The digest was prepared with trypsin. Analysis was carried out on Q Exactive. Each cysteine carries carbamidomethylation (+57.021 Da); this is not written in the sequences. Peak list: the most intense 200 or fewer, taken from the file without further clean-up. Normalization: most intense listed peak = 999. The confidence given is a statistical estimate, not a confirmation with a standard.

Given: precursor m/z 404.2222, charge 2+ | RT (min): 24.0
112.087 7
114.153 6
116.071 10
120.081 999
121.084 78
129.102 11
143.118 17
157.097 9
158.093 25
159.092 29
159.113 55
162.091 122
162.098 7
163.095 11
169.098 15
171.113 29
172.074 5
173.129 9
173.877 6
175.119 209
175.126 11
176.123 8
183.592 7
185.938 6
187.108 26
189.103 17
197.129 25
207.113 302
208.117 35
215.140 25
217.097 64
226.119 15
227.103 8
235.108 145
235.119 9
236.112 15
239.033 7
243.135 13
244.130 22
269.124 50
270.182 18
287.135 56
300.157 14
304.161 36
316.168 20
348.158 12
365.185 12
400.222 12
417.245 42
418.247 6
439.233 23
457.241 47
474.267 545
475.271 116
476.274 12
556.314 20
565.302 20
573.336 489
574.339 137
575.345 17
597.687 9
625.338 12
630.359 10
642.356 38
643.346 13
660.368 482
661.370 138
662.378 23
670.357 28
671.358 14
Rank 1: FSVGLER
Confidence in the match: very high
Other possibilities: none
Calculated mass: 806.4287 Da | Precursor mass error: +1.5 ppm | Share of listed intensity explained: 90% | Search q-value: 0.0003 | Observed mass: 806.430 Da | Stretches of unproven order: none
Assigned peaks:
| m/z | ion |
|---|---|
| 112.09 | immonium R-NH3 |
| 120.08 | immonium F |
| 121.08 | immonium F isotope |
| 129.10 | VG-CO internal |
| 143.12 | GL-CO internal |
| 157.10 | VG internal |
| 158.09 | y1-NH3+ |
| 159.11 | SV-CO internal |
| 169.10 | SV-H2O internal |
| 171.11 | GL internal |
| 175.12 | y1+ |
| 176.12 | y1+ isotope |
| 187.11 | SV internal |
| 207.11 | a2+ |
| 208.12 | a2+ isotope |
| 215.14 | LE-CO internal |
| 217.10 | b2-H2O+ |
| 226.12 | SVG-H2O internal |
| 235.11 | b2+ |
| 236.11 | b2+ isotope |
| 243.14 | LE internal |
| 244.13 | SVG internal |
| 270.18 | VGL internal |
| 287.14 | y2-NH3+ |
| 300.16 | GLE internal |
| 304.16 | y2+ |
| 316.17 | b3-H2O+ |
| 400.22 | y3-NH3+ |
| 417.25 | y3+ |
| 418.25 | y3+ isotope |
| 457.24 | y4-NH3+ |
| 474.27 | y4+ |
| 475.27 | y4+ isotope |
| 476.27 | y4+ 2nd isotope |
| 556.31 | y5-NH3+ |
| 573.34 | y5+ |
| 574.34 | y5+ isotope |
| 575.35 | y5+ 2nd isotope |
| 642.36 | y6-H2O+ |
| 643.35 | y6-NH3+ |
| 660.37 | y6+ |
| 661.37 | y6+ isotope |
| 662.38 | y6+ 2nd isotope |